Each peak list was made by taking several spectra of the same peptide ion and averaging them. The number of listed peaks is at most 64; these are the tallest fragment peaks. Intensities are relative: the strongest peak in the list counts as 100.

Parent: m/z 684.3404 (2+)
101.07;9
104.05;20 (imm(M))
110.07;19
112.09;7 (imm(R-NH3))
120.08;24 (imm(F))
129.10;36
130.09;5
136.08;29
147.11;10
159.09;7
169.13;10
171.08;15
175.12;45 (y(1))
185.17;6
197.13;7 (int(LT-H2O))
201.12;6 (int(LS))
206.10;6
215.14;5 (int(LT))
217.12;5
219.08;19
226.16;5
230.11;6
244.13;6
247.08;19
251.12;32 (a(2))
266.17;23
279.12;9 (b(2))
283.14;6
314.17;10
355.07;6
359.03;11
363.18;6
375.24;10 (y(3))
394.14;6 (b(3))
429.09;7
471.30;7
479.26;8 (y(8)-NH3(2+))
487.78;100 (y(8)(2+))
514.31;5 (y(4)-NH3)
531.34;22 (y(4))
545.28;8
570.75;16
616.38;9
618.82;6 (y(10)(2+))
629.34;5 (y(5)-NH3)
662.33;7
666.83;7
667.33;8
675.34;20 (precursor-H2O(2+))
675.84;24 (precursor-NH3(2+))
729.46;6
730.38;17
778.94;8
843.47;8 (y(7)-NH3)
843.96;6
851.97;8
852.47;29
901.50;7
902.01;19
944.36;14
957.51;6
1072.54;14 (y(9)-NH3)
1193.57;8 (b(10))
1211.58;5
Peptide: MFDNLTDRLSR, 0.99
Monoisotopic mass: 1366.6663 Da; Backbone bonds with an ion: 6 of 10; Species: Escherichia coli; Order not fixed by the main ion series: N4-D7, L9-S10

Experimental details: Sample organism: Escherichia coli. Precursor fragmentation: HCD.